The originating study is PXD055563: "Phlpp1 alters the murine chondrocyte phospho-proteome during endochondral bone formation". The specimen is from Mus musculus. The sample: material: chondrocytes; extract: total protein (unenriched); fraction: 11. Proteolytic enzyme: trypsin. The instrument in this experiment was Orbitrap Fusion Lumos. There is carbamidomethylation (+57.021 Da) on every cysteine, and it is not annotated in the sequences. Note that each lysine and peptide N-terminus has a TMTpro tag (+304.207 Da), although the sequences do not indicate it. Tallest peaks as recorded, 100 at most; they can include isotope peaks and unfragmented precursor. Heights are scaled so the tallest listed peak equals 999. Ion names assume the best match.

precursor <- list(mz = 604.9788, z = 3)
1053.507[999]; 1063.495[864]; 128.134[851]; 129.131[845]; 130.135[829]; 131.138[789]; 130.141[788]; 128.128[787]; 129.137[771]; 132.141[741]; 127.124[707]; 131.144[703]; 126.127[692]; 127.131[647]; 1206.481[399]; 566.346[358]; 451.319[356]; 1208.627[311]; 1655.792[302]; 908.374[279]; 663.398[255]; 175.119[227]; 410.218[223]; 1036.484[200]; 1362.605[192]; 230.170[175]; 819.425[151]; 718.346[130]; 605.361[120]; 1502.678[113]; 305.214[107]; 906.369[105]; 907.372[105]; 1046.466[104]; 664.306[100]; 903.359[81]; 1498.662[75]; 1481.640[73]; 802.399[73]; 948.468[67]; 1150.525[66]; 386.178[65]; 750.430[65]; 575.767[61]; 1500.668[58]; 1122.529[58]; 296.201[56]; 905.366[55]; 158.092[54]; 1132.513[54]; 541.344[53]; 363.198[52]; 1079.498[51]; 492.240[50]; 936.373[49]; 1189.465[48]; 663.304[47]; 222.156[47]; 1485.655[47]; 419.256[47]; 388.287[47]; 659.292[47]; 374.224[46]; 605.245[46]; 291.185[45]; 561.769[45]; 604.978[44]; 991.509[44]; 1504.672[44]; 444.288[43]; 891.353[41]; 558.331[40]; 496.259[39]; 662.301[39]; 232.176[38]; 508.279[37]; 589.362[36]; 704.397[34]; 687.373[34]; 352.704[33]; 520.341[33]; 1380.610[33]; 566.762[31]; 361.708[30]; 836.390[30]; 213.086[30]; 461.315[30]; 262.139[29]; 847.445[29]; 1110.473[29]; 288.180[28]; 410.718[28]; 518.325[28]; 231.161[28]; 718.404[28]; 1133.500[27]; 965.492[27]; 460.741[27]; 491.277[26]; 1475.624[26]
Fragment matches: 1063.495 b6, 128.134 reporter, 129.131 reporter, 130.135 reporter, 131.138 reporter, 130.141 reporter, 128.128 reporter, 129.137 reporter, 132.141 reporter, 127.124 reporter, 131.144 reporter, 126.127 reporter, 127.131 reporter, 566.346 y2, 451.319 y1, 663.398 y3, 410.218 b4 2+, 1362.605 b9, 819.425 b4, 305.214 whole tag, 1046.466 b6-NH3, 802.399 b4-NH3, 948.468 b5, 1150.525 b7, 750.430 y4, 575.767 b7 2+, 1122.529 a7, 1132.513 b7-H2O, 604.978 prec 3+, 558.331 b2-NH3, 704.397 b3, 687.373 b3-NH3, 352.704 b3 2+, 566.762 b7-H2O 2+, 461.315 b1, 847.445 y5-H2O, 288.180 b2 2+, 410.718 b4 2+ isotope, 231.161 b1 2+, 1133.500 b7-NH3
Best match: RNEDEDSPN(deam)K
ID confidence: 0.99
Calculated monoisotopic mass: 1811.9147 Da | Error: -0.1 ppm | Explained intensity: 69% | Bonds covered: 9 of 9 | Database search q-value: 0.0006 | Protein: Large ribosomal subunit protein eL31 (Rpl31, P62900) | Position in protein: 92-101 | Protein's organism: Mus musculus | Precursor neutral mass: 1811.915 Da | Residues the ladder does not order: none